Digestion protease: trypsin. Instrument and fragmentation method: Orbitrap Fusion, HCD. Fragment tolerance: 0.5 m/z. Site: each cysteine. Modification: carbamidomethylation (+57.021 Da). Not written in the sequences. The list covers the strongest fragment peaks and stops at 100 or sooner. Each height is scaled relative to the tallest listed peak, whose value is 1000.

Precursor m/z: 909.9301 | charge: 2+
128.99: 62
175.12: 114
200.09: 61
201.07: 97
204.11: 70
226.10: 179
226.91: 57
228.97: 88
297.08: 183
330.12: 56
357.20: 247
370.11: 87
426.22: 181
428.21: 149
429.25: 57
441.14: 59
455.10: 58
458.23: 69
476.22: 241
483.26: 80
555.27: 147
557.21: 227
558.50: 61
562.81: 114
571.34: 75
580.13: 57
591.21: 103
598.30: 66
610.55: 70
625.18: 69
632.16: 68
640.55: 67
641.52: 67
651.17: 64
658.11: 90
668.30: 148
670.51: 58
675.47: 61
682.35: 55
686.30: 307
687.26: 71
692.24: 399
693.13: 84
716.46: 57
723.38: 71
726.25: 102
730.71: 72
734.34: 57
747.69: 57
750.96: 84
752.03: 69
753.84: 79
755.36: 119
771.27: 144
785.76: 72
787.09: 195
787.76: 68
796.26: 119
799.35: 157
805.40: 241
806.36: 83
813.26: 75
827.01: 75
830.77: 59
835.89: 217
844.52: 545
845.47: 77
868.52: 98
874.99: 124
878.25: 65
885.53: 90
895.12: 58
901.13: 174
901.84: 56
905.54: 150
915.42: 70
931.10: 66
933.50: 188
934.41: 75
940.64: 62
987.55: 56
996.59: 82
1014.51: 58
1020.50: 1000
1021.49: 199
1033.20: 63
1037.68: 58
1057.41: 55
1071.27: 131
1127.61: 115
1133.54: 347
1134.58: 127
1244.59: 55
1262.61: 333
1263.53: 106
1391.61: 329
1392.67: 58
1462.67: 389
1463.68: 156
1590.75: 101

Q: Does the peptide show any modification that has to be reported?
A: No.

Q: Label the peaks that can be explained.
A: y1 at 175.12; y4 at 476.22; y5 at 591.21; y6 at 692.24; y7 at 805.40; y8 at 933.50; y9 at 1020.50; y10 at 1133.54; y11 at 1262.61; y12 at 1391.61; y13 at 1462.67; y14 at 1590.75; y15++ at 844.52; b2 at 228.97; b3 at 357.20; b4 at 428.21; b5 at 557.21; b6 at 686.30; b7 at 799.35; b9 at 1014.51; b10 at 1127.61; y8-H2O at 915.42; y11-H2O at 1244.59; y14-H2O++ at 787.09; b6-H2O at 668.30; a2 at 201.07; a7 at 771.27; precursor-H2O++ at 901.13; b4 isotope at 429.25; b6 isotope at 687.26; y6 isotope at 693.13; y7 isotope at 806.36; y8 isotope at 934.41; y9 isotope at 1021.49; y10 isotope at 1134.58; y11 isotope at 1263.53; y12 isotope at 1392.67; y13 isotope at 1463.68

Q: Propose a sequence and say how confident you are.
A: MPQAEEISQITDATER
Chance of being right: 99%

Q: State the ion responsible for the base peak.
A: The peak at m/z 1020.50 is the ion y9, which here means the last 9 residues (SQITDATER), charge 1+.

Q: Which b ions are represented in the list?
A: b2, b3, b4, b5, b6, b7, b9 and b10.